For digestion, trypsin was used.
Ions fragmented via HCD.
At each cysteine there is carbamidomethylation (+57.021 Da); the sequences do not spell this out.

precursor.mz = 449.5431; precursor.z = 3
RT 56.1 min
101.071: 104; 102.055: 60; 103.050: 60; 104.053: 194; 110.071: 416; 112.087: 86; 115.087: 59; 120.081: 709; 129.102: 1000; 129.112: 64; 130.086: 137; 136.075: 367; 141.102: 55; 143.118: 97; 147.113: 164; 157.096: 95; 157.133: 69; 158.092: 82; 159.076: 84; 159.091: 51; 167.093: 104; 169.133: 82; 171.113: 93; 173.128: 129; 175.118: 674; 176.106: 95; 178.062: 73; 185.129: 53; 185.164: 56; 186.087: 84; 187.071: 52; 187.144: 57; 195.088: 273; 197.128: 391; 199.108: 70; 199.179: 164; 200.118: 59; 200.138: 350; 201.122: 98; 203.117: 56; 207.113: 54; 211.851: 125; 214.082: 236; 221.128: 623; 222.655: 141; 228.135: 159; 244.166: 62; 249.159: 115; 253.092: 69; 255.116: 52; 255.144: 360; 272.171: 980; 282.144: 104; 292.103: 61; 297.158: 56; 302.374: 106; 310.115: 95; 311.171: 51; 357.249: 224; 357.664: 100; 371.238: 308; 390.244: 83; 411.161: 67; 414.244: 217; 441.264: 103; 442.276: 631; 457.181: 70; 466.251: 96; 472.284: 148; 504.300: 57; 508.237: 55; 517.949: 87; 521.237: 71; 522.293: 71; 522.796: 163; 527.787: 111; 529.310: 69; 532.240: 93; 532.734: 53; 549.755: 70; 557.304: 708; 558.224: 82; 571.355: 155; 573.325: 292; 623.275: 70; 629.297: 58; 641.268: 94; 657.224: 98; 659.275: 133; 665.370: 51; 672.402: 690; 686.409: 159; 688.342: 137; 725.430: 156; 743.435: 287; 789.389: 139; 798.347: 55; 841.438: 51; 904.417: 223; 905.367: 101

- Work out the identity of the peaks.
  175.118: y1, 272.171: y2, 371.238: y3, 442.276: y4, 557.304: y5, 688.342: y6, 789.389: y7, 904.417: y8, 521.237: y9²⁺, 549.755: y10²⁺, 558.224: b5, 659.275: b6, 158.092: y1-NH3, 255.144: y2-NH3, 641.268: b6-H2O, 221.128: a2, 310.115: internal-GHN[Deamidated], 411.161: internal-GHN[Deamidated]T, 457.181: internal-FGHN[Deamidated], 104.053: imm M, 110.071: imm H, 112.087: imm R-NH3, 120.081: imm F, 129.112: imm R

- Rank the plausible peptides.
  TFGHN[Deamidated]TMDAVPR (99%)